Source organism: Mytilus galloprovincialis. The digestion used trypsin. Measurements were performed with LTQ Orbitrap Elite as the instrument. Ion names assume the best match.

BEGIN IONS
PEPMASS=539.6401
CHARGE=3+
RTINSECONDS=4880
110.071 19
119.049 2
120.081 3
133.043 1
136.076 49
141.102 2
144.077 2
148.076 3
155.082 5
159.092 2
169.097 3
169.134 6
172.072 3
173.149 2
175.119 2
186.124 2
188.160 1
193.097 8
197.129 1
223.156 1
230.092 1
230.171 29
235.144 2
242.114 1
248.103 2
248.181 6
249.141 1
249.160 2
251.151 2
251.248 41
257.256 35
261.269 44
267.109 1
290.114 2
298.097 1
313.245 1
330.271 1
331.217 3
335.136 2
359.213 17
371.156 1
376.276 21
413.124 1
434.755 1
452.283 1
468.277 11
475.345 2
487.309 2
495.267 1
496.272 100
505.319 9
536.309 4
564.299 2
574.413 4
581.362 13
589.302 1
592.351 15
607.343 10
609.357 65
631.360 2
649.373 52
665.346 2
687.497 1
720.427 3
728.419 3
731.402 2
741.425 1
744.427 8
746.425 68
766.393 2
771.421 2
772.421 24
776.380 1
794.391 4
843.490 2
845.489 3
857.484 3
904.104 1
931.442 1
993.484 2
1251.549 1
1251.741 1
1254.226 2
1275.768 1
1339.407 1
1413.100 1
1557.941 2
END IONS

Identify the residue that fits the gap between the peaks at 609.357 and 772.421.
Gap 163.064: tyrosine (Y), residue mass 163.063.

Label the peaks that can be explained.
376.276 (y1), 505.319 (y2), 592.351 (y3), 649.373 (y4), 746.425 (y5), 845.489 (y6), 359.213 (b1), 496.272 (b2), 609.357 (b3), 772.421 (b4), 487.309 (y2-H2O), 631.360 (y4-H2O), 728.419 (y5-H2O), 331.217 (a1), 468.277 (a2), 581.362 (a3), 744.427 (a4), 155.082 (int PG), 169.134 (int VP-CO), 197.129 (int VP), 223.156 (int HL-CO), 242.114 (int PGS), 251.151 (int HL), 371.156 (int PGSE), 110.071 (imm H), 136.076 (imm Y), 230.171 (cleaved tag)

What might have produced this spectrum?
1. (tmt)-EHLYVPGSEK(tmt) - 99%

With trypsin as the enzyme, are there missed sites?
No missed sites.